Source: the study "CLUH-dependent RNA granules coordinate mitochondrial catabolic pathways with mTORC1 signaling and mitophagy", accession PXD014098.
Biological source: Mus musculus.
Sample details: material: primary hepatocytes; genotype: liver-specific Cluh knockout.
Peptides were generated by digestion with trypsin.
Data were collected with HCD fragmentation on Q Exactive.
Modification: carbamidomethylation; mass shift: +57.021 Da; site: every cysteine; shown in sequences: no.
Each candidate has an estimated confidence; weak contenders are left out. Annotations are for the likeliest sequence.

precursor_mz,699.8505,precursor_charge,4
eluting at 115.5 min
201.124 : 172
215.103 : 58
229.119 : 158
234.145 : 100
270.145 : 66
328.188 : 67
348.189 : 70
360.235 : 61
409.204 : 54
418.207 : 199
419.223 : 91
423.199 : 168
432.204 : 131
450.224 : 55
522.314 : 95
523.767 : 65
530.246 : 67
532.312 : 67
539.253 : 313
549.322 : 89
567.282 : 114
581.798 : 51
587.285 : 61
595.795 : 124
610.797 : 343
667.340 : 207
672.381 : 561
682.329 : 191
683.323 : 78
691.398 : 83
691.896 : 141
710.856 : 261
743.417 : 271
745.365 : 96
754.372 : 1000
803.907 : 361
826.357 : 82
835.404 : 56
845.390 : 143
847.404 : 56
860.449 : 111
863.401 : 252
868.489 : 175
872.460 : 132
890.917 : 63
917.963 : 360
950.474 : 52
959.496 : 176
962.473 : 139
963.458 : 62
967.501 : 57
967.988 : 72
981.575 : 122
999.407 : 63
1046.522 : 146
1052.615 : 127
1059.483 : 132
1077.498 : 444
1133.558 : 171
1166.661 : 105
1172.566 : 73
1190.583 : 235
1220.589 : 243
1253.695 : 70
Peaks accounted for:
mz,ion
201.124,int SL
215.103,int VD
229.119,int DL
328.188,int VDL
360.235,y3
423.199,b7-18^2
432.204,b7^2
523.767,y10^2
530.246,b9-18^2
539.253,b9^2
567.282,y11^2
587.285,b10-17^2
595.795,b10^2
610.797,y12^2
667.340,y13^2
672.381,y6
682.329,b6-18
710.856,y14^2
743.417,y7
745.365,y15-18^2
754.372,y15^2
803.907,y16^2
835.404,a7
845.390,b7-18
860.449,y17^2
863.401,b7
872.460,y8
917.963,y18^2
959.496,y9
962.473,b8
967.501,y19^2
1046.522,y10
1059.483,b9-18
1077.498,b9
1133.558,y11
1172.566,b10-18
1190.583,b10
1220.589,y12
Proposed sequence: ETARQNYVDLVSSLSSSSEAPSQGKR, probability 99%
Theoretical neutral mass: 2795.3686 Da; Precursor error: +1.5 ppm; Bond coverage: 15 of 25; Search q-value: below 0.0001; Protein's organism: Mus musculus; Measured neutral mass: 2795.373 Da; Residues whose order the peaks leave open: E1-Y7, P21-Q23, G24-R26